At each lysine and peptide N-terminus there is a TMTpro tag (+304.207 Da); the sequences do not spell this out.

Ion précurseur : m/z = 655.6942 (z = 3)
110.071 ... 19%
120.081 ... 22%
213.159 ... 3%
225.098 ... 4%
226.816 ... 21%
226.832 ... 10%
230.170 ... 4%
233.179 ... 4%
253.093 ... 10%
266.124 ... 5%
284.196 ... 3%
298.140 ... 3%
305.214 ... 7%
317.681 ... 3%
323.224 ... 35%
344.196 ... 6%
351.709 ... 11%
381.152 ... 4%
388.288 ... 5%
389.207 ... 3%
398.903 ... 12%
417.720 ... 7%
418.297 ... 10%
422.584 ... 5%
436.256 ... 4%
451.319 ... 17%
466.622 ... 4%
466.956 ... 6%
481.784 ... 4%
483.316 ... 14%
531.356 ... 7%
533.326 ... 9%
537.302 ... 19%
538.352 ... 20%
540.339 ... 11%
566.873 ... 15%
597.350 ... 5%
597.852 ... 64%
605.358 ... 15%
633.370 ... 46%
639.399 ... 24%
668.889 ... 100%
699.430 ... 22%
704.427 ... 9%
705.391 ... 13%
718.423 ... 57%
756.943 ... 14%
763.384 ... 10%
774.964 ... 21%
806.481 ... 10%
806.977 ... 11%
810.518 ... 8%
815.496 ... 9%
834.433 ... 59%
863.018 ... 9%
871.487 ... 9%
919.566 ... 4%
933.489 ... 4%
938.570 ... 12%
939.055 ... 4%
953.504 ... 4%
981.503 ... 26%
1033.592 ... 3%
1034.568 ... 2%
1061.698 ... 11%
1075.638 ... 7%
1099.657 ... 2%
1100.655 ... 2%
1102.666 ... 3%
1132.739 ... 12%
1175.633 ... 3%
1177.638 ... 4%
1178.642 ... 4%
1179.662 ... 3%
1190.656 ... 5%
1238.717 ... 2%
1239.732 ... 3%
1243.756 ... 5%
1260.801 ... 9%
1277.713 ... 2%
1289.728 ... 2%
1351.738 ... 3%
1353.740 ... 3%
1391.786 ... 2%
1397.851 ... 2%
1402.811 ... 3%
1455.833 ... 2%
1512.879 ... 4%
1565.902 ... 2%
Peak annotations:
- 451.319: y1
- 538.352: y2
- 639.399: y3
- 871.487: y5
- 436.256: b1
- 537.302: b2
- 705.391: b4
- 834.433: b5
- 981.503: b6
- 953.504: a6
- 298.140: PAE internal
- 120.081: Imm-F
- 305.214: cleaved tag
Matches:
  MTPAEFITMTSK - almost certain
Modifications: only the fixed ones
Chemical formula: C75[13C]14H147N15[15N]4O25S2
Calculated mass: 1964.0608 Da
Error: -0.0 ppm
Explained intensity: 22%
Backbone bonds with an ion: 9 of 11
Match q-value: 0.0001
Organism: Bdellovibrio bacteriovorus
Measured neutral mass: 1964.061 Da

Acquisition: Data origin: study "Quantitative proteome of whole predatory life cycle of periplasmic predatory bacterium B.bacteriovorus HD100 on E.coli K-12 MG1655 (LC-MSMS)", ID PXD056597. Species: Bdellovibrio bacteriovorus HD100. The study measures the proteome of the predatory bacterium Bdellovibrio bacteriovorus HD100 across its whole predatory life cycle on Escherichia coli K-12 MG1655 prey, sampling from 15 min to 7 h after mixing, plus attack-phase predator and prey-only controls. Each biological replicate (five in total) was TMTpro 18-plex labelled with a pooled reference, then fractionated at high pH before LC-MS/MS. Sample details: strain: HD100 and K-12 MG1655; material: cell pellet; genotype: wild type; medium: Ca/HEPES buffer. For digestion, trypsin was used. Instrument used: Orbitrap Fusion Lumos.